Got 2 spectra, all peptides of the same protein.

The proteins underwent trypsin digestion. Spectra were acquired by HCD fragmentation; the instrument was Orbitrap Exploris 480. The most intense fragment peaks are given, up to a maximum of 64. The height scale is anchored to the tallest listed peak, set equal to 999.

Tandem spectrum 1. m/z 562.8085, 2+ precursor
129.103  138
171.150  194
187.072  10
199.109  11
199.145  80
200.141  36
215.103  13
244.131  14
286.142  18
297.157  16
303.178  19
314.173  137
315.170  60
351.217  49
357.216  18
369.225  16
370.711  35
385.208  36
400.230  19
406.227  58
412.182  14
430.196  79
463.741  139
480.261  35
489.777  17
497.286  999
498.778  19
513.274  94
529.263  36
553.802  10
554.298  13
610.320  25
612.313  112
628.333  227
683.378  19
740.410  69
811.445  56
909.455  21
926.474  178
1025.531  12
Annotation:
303.178 → y2 +RQ
400.230 → y3 +P
497.286 → y4 +P
612.313 → y5 +D
740.410 → y6 +K
370.711 → y6 2+
811.445 → y7 +A
406.227 → y7 2+
926.474 → y8 +D
463.741 → y8 2+
513.274 → y9 2+ +V
199.145 → b2 +VV
314.173 → b3 +D
385.208 → b4 +A
628.333 → b6 +KD
489.777 → b9 2+ +PPR
480.261 → y4-NH3
909.455 → y8-NH3
610.320 → b6-H2O
171.150 → a2
357.216 → a4
553.802 → precursor-H2O 2+
554.298 → precursor-NH3 2+
187.072 → int(DA)
200.141 → int(AK)
215.103 → int(VD)
244.131 → int(KD)
286.142 → int(VDA)
315.170 → int(DAK)
351.217 → int(PPR)
430.196 → int(DAKD)
Sequences that fit:
1. VVDAKDPPRQ | 0.99

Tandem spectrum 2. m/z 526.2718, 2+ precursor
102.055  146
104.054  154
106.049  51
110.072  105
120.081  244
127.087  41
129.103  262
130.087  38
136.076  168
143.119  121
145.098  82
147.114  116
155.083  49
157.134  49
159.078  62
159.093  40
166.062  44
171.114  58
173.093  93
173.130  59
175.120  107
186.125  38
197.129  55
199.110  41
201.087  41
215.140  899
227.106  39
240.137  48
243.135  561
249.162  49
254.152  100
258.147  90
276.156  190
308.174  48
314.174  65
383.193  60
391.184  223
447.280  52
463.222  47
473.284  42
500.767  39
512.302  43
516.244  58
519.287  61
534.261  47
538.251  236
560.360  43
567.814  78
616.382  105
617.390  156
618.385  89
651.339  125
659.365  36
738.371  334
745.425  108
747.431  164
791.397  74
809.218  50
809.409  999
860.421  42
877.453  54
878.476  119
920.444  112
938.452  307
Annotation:
147.114 → y1 +K
276.156 → y2 +E
391.184 → y3 +D
538.251 → y4 +F
651.339 → y5 +L
738.371 → y6 +S
809.409 → y7 +A
938.452 → y8 +E
243.135 → b2 +LE
314.174 → b3 +A
129.103 → y1-H2O
130.087 → y1-NH3
258.147 → y2-H2O
791.397 → y7-H2O
920.444 → y8-H2O
383.193 → b4-H2O
215.140 → a2
159.078 → int(AS)
173.093 → int(EA-CO)
201.087 → int(EA)
463.222 → int(SLFD)
102.055 → imm. E
120.081 → imm. F
Sequences that fit:
1. LEASLFDEK | 0.99

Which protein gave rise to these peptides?
Zinc finger/thioredoxin putative domain-containing protein (C3Y92_10140, A0A4P6HLJ9, Solidesulfovibrio carbinolicus).

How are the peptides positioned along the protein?
LEASLFDEK (268-276), VVDAKDPPRQ (347-356).

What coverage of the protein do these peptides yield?
Out of 356 residues, 19; that is 5%.